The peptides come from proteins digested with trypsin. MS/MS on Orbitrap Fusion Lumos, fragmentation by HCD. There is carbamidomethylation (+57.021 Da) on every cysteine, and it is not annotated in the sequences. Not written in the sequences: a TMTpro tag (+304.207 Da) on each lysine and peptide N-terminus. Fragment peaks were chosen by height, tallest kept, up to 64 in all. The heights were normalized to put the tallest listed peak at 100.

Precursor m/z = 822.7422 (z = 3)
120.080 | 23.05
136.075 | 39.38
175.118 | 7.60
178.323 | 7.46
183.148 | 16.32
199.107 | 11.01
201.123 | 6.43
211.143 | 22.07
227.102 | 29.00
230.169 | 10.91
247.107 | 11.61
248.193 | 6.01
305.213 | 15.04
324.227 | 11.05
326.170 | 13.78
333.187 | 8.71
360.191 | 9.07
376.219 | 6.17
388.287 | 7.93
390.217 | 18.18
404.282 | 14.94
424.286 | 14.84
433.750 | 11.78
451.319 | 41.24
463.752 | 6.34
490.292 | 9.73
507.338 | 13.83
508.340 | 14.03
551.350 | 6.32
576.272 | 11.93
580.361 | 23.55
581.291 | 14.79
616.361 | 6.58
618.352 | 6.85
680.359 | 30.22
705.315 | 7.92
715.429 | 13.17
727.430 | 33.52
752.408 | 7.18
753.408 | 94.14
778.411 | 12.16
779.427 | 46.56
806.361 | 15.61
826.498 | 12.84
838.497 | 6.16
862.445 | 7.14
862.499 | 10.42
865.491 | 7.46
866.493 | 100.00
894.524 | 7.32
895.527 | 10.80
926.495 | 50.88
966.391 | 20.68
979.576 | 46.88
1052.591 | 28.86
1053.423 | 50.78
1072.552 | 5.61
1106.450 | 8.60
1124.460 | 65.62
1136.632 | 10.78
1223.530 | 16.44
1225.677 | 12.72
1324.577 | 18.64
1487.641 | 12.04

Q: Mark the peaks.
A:
120.080 → imm. F
136.075 → imm. Y
175.118 → y1+
201.123 → int. TV
305.213 → tag ion
333.187 → y3+
404.282 → b1+
551.350 → b2+
576.272 → y5+
705.315 → y6+
753.408 → b4+
806.361 → y7+
838.497 → a5+
866.493 → b5+
966.391 → y8+
979.576 → b6+
1053.423 → y9+
1106.450 → y10-H2O+
1124.460 → y10+
1223.530 → y11+
1225.677 → b8-H2O+
1324.577 → y12+
1487.641 → y13+

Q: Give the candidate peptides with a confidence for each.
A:
1. VFSDIIYTVASCTENEASR - almost certain, 99%

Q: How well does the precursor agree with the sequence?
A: By calculation the m/z is 822.7429, which means an error of -0.9 ppm.

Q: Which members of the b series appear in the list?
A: b1, b2, b4, b5 and b6.

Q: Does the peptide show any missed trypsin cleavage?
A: Missed cleavages: none.